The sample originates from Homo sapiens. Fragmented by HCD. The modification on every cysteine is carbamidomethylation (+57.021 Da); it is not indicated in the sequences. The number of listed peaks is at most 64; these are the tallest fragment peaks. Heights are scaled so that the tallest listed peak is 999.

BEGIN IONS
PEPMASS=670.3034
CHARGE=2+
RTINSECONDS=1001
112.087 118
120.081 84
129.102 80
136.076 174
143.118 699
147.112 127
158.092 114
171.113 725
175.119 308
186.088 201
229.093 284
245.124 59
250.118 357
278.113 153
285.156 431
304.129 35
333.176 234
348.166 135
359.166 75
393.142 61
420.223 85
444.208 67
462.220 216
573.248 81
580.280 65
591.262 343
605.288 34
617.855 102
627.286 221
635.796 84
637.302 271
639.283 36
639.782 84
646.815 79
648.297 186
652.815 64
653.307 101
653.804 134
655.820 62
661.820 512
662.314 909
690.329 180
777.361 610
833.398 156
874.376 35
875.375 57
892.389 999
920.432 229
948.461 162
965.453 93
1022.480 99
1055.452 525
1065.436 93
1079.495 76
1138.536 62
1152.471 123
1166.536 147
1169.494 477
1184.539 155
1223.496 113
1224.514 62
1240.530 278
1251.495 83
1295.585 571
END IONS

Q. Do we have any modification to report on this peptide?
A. Nope.

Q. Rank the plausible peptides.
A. VANYDSVEEGEK (99%)

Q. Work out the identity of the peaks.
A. y1-H2O at 129.102, Y immonium at 136.076, a2 at 143.118, y1 at 147.112, int. AN-CO at 158.092, b2 at 171.113, int. AN at 186.088, int. NY-CO at 250.118, int. NY at 278.113, b3 at 285.156, y3 at 333.176, int. NYD at 393.142, y4-H2O at 444.208, y4 at 462.220, y5-H2O at 573.248, y5 at 591.262, y6 at 690.329, y7 at 777.361, y8-H2O at 874.376, y8 at 892.389, y9 at 1055.452, y10-NH3 at 1152.471, y10 at 1169.494, y11-NH3 at 1223.496, y11 at 1240.530